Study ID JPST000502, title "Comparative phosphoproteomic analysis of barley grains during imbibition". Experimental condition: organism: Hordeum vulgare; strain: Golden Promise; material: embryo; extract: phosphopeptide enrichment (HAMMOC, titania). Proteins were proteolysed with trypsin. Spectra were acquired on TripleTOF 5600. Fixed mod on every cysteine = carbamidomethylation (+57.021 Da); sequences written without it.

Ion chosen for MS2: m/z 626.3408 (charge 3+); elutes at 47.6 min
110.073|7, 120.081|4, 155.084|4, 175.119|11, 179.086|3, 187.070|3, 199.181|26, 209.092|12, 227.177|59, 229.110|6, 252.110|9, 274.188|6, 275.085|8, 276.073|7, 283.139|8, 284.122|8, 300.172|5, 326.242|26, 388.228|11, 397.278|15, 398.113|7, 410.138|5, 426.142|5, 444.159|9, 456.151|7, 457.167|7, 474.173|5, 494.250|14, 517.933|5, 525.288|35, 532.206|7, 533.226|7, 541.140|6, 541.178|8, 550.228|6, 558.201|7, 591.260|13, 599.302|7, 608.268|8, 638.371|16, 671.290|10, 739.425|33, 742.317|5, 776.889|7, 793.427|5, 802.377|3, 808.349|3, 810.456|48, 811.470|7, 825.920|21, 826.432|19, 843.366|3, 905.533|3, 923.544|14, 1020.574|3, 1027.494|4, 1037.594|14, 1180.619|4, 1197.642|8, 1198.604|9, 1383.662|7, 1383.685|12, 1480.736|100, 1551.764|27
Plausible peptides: {"LLVAPGQ[Deamidated]CNLATIHNVR": "moderate, 70%", "LLVAPGQCN[Deamidated]LATIHNVR": "very low, 25%"}
Precursor neutral mass: 1876.001 Da
Peak identities (top candidate): 110.073 = imm(H), 175.119 = y1, 187.070 = internal GQ[Deamidated], 199.181 = a2, 227.177 = b2, 252.110 = internal HN, 274.188 = y2, 284.122 = internal PGQ[Deamidated], 326.242 = b3, 388.228 = y3, 397.278 = b4, 525.288 = y4, 599.302 = y10²⁺, 638.371 = y5, 739.425 = y6, 793.427 = y7-NH3, 810.456 = y7, 825.920 = y15²⁺, 905.533 = y8-H2O, 923.544 = y8, 1020.574 = y9-NH3, 1037.594 = y9, 1383.685 = y12, 1480.736 = y13, 1551.764 = y14